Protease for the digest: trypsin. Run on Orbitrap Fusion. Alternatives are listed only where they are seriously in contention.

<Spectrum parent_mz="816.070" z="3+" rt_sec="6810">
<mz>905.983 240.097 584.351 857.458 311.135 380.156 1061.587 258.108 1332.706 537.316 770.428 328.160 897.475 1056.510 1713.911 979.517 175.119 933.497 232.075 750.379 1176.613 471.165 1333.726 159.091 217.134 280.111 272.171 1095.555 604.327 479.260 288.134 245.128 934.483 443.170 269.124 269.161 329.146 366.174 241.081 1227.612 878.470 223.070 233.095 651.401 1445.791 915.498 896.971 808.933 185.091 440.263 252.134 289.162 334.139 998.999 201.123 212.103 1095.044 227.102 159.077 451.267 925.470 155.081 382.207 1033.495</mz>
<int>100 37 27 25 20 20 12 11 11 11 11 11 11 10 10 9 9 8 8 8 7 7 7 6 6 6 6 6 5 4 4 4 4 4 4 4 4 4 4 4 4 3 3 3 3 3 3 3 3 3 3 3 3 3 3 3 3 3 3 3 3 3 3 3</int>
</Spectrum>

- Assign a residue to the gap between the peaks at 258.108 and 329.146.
  That is a gap of 71.038, so it matches alanine (A) (residue mass 71.037).

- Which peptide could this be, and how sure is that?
    EQAC[Carbamidomethyl]FPPGNLGVDKYWPVVNR, very strong

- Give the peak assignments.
  y1 (175.12); y2 (289.16); y5 (584.35); y6 (770.43); y7 (933.50); y8 (1061.59); y9 (1176.61); y11 (1332.71); y12 (1445.79); y14^2 (808.93); y15 (1713.91); y15^2 (857.46); y16^2 (905.98); y17^2 (979.52); y19^2 (1095.04); b2 (258.11); b3 (329.15); y16-H2O^2 (896.97); y16-NH3^2 (897.48); b2-H2O (240.10); b2-NH3 (241.08); b3-H2O (311.14); b4-H2O (471.17); internal-PG (155.08); internal-FP-CO (217.13); internal-AC[Carbamidomethyl] (232.08); internal-FP (245.13); internal-PPG (252.13); internal-PGN (269.12); internal-PPGN (366.17); internal-PGNL (382.21); internal-PPGNL (479.26); immonium W (159.09); y19^2 isotope (1095.56)

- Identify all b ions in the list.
  b2 and b3.

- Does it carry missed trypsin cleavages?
  1, C-terminal to K14.